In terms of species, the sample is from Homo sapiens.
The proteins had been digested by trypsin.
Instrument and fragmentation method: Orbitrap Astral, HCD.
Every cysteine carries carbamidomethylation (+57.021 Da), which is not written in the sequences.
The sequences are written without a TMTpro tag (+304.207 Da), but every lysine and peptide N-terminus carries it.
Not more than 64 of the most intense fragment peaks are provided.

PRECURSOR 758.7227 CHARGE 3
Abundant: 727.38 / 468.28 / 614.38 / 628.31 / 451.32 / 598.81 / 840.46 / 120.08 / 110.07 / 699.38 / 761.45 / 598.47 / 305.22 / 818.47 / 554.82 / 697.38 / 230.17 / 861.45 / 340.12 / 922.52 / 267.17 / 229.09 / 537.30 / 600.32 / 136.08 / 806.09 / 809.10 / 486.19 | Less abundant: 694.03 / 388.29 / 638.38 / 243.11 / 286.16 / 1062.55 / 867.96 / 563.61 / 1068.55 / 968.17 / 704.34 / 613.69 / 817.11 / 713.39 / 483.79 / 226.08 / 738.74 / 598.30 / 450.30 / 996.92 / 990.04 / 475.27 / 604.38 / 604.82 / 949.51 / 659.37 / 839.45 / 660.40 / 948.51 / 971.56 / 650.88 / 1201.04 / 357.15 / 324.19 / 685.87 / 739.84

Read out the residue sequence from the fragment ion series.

The neutral mass calculated from the precursor m/z 758.7227 and charge 3+ is 2273.146 Da.

The y series is read from the C-terminus and starts from water plus a proton (19.018):
y1 451.32: +432.30 = K(+304.21)
y2 614.38: +163.06 = Y
y3 761.45: +147.07 = F
y4 818.47: +57.02 = G
y5 949.51: +131.04 = M
Mass difference, last y ion to MH+: 1324.64 = a stretch that the mass alone does not identify

b series, read from the N-terminus, starting from a proton (1.007):
b1 468.28: +467.27 = Y with the terminal +304.21
b2 628.31: +160.03 = C(+57.02)
b3 727.38: +99.07 = V
b4 840.46: +113.08 = L/I
b6 1068.55: +228.09 = possibly M + P, or N + N (order not shown)

Between the cleavages of b 1068.55 and y 949.51, by the precursor mass: 257.10 = possibly A + W, or C(+57.02) + P, or E + Q (order not shown)

Putting the steps together: YCVL{228.09}{257.10}MGFYK. This is not a full sequence. I and L are not distinguished.

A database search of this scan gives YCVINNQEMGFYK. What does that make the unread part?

NN weighs 228.086, for the gap of 228.09.
QE weighs 257.101, for the gap of 257.10.
Its calculated mass is 2273.147 Da, and the precursor gives 2273.146.

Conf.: firm
Labelled peaks: y1+ at 451.32; y2+ at 614.38; y3+ at 761.45; y4+ at 818.47; y5+ at 949.51; b1+ at 468.28; b2+ at 628.31; b3+ at 727.38; b4+ at 840.46; b6+ at 1068.55; a2+ at 600.32; a3+ at 699.38; internal NN at 229.09; internal NQ at 243.11; internal NNQ at 357.15; internal NNQE at 486.19; immonium F at 120.08; immonium Y at 136.08